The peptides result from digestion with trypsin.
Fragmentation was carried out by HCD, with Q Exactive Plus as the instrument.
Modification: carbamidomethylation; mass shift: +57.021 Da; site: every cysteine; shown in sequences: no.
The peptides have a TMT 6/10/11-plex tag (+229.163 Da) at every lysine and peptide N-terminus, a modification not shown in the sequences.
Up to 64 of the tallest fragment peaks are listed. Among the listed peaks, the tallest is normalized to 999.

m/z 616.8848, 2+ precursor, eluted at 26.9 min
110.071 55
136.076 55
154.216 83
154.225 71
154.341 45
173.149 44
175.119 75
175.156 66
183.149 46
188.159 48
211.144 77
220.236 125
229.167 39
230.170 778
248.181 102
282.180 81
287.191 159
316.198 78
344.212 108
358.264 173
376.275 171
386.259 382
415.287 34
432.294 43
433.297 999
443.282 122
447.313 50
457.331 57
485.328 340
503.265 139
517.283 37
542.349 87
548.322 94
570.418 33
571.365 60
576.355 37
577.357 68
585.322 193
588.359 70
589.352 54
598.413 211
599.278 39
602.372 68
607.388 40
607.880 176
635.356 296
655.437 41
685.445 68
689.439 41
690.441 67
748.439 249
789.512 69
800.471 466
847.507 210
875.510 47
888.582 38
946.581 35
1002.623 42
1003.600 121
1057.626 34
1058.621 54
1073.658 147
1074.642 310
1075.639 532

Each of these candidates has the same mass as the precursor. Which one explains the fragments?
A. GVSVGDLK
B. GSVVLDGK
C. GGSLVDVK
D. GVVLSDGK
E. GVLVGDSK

D, sequence GVVLSDGK. Matched b and y ions by option: 5 for A, 7 for B, 5 for C, 13 for D and 8 for E.

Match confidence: 99%
Ion assignments: 433.297 y(2), 230.170 cleaved tag, 800.471 b(6), 386.259 b(2), 485.328 b(3), 635.356 y(4), 748.439 y(5), 598.413 b(4), 847.507 y(6), 607.880 p-H2O++, 358.264 a(2), 376.275 y(1), 287.191 b(1), 548.322 y(3), 685.445 b(5), 457.331 a(3), 946.581 y(7), 415.287 y(2)-H2O, 570.418 a(4)